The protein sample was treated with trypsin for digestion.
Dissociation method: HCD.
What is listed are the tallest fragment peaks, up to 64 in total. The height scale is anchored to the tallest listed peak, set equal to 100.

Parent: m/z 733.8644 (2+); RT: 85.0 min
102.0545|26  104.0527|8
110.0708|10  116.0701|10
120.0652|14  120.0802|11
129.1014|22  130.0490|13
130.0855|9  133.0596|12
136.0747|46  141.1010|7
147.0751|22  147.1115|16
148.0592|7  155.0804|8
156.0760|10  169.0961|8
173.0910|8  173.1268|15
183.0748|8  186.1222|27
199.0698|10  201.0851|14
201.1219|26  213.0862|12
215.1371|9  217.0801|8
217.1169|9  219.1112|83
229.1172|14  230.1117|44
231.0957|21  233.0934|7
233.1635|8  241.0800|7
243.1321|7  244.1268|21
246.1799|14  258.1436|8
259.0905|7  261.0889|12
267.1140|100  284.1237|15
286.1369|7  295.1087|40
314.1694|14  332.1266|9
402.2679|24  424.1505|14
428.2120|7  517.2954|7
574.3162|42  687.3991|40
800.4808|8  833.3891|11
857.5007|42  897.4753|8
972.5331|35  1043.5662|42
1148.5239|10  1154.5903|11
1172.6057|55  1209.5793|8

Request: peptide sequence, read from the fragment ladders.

Neutral mass 1465.714 Da (precursor m/z 733.8644, 2+).

y ladder, starting at 19.018 for water plus a proton, read from the C-terminus:
y1 147.1115: +128.0937 = K
y2 246.1799: +99.0684 = V
y ion 402.2679: +156.0880 = a gap, perhaps R, or G + V
y ion 517.2954: +115.0275 = tentatively D
y ion 574.3162: +57.0208 = G
y ion 687.3991: +113.0829 = L/I
y ion 800.4808: +113.0817 = L/I
y ion 857.5007: +57.0199 = G
y ion 972.5331: +115.0324 = tentatively D
y ion 1043.5662: +71.0331 = A
y ion 1172.6057: +129.0395 = E
Delta mass, final y ion to intact peptide (MH+): 294.12 = a gap, perhaps F + M(+15.99), or M + Y

b-ion ladder, read starting at the N-terminus, from a single proton (1.007):
b2 295.1087: +294.1014 = a gap, perhaps F + M(+15.99), or M + Y
b3 424.1505: +129.0418 = E

These singly charged ions give only part of the sequence: <294.1014>EA<115.0324>GLLG<115.0275><156.0880>VK. Leu and Ile weigh the same, so both are written L.

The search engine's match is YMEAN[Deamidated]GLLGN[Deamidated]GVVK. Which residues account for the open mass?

Gap 294.1014 -> YM (294.104)
Gap 115.0324 -> N[Deamidated] (115.027)
Gap 115.0275 -> N[Deamidated] (115.027)
Gap 156.0880 -> GV (156.090)
Total: 1465.712 Da calculated, 1465.714 Da from the precursor.

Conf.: 99%
Annotation:
147.1115,y1
246.1799,y2
402.2679,y4
517.2954,y5
574.3162,y6
687.3991,y7
800.4808,y8
857.5007,y9
972.5331,y10
1043.5662,y11
1172.6057,y12
295.1087,b2
424.1505,b3
129.1014,y1-H2O
130.0855,y1-NH3
1154.5903,y12-H2O
267.1140,a2
173.0910,int(EA-CO)
183.0748,int(EA-H2O)
201.0851,int(EA)
233.0934,int(ME-CO)
261.0889,int(ME)
286.1369,int(N[Deamidated]GL)
332.1266,int(MEA)
102.0545,imm(E)
104.0527,imm(M)
136.0747,imm(Y)